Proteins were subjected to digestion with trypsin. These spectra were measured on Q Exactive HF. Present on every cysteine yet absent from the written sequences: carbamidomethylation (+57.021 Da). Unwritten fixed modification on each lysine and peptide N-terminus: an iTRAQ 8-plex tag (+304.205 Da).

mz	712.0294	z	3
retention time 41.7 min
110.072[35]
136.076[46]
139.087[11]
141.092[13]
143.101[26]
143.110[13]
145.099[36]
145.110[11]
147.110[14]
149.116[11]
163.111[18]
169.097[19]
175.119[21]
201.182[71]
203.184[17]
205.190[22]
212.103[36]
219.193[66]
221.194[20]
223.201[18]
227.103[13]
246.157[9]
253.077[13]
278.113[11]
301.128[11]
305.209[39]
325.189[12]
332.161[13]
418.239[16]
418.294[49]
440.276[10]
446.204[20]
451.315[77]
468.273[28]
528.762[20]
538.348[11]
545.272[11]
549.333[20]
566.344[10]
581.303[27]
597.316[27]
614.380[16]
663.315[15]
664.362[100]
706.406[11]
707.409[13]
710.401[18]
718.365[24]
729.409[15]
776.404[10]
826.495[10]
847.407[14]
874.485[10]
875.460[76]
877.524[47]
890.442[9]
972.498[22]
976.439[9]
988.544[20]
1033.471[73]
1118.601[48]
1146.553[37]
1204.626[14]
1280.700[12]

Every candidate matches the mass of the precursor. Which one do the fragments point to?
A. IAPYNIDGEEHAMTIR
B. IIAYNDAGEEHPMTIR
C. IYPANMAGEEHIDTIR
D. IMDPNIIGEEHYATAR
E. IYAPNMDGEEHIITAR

IMDPNIIGEEHYATAR (D). Ion types: b and y; matched: 2 for A, 2 for B, 2 for C, 14 for D and 3 for E.

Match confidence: secure, 99%
Peak identities: 664.36: b3, 875.46: b5, 1033.47: y9, 418.29: b1, 136.08: imm Y, 1146.55: y10, 110.07: imm H, 581.30: y5, 718.37: y6, 175.12: y1, 988.54: b6, 549.33: b2, 418.24: y4, 847.41: y7, 325.19: internal PNI, 976.44: y8, 246.16: y2